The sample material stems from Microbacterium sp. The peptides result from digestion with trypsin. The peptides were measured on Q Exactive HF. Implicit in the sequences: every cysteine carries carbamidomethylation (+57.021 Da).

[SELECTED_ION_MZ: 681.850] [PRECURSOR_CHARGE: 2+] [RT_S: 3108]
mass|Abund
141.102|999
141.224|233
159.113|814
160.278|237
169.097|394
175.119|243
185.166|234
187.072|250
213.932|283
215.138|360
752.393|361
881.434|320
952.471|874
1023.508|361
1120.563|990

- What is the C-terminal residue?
  Residue: arginine (R).

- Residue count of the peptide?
  12 residues long.

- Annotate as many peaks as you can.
  - 175.119: y1
- 752.393: y6
- 881.434: y7
- 952.471: y8
- 1023.508: y9
- 1120.563: y10
- 215.138: a2
- 141.102: int(PA-CO)
- 169.097: int(PA)

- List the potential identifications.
  1) LEPAAEEYLATR - confident

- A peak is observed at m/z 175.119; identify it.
  The ion observed at m/z 175.119 is y1. It represents the last residue (R), charge 1+.

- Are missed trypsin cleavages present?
  None were missed.

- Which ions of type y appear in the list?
  y1, y6, y7, y8, y9 and y10.